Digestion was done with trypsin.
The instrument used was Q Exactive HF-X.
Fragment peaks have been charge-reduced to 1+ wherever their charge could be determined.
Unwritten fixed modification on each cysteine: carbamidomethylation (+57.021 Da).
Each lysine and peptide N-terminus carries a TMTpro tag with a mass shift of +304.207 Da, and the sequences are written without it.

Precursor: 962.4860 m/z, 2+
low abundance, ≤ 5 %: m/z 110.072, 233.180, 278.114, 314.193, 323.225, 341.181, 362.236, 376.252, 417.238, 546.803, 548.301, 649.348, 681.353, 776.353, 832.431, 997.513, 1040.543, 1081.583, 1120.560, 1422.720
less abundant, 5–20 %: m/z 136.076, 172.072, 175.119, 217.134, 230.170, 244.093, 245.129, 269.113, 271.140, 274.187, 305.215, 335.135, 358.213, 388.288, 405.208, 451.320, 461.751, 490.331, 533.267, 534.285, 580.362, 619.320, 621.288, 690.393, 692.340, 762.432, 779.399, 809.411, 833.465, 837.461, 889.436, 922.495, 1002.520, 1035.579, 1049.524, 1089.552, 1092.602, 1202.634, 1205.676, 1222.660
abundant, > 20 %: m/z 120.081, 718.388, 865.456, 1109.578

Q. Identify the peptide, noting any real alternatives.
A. {"GPCVFPFLYNGVSY": 0.99}

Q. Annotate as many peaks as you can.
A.
- b5, 865.456
- b4, 718.388
- b7, 1109.578
- Imm-F, 120.081
- Imm-Y, 136.076
- b8, 1222.660
- b3, 619.320
- a5, 837.461
- a4, 690.393
- int(YNG), 335.135
- tag ion, 305.215
- int(PFL), 358.213
- y2, 269.113
- int(PFLYNG), 692.340
- int(NGV), 271.140
- a7, 1081.583
- b1, 362.236